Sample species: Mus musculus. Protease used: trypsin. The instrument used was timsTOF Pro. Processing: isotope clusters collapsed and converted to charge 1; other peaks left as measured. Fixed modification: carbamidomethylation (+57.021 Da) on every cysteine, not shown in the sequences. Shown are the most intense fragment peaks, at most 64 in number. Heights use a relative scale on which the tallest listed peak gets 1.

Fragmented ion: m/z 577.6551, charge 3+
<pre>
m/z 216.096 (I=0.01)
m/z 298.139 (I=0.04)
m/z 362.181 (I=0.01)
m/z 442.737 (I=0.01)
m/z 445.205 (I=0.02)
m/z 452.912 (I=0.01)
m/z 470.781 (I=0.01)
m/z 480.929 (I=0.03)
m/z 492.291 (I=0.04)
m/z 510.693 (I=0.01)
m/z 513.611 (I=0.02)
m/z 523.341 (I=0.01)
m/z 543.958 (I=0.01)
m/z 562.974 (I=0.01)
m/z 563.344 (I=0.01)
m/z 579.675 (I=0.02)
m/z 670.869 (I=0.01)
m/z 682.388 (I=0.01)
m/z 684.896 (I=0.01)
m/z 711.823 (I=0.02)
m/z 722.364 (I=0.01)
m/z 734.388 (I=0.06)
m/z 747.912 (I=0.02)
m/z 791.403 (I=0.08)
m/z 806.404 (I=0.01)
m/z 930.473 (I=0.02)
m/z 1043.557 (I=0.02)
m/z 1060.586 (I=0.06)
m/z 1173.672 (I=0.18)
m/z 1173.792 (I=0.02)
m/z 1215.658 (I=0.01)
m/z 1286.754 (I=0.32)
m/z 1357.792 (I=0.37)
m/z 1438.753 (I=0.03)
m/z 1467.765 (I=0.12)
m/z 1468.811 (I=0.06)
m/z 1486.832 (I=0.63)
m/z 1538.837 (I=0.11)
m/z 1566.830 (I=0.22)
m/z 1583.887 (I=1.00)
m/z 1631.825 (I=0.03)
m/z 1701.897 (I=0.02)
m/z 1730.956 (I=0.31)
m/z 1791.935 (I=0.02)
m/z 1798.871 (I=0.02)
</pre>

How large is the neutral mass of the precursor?
(m/z − 1.00728) × 3 = 1729.943 Da.

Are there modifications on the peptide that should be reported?
None to report.

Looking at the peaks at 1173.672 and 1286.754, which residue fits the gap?
The two peaks differ by 113.082; this matches leucine or isoleucine (L/I), residue mass 113.084.

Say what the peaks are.
492.291 (y4), 791.403 (y7 +PSD), 1060.586 (y9 +IR), 1173.672 (y10 +I), 1286.754 (y11 +I), 1357.792 (y12 +A), 1486.832 (y13 +E), 1583.887 (y14 +P), 445.205 (b4), 470.781 (b8^2), 362.181 (y3-17), 930.473 (y8-17), 1043.557 (y9-17), 1468.811 (y13-18), 1538.837 (b14-18), 1730.956 (prec), 298.139 (internal PEA)

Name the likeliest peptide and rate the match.
FPEAIIIRPSDIFGR
Assignment confidence: confident, 99%
Next best: none

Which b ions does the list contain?
b4 and b8.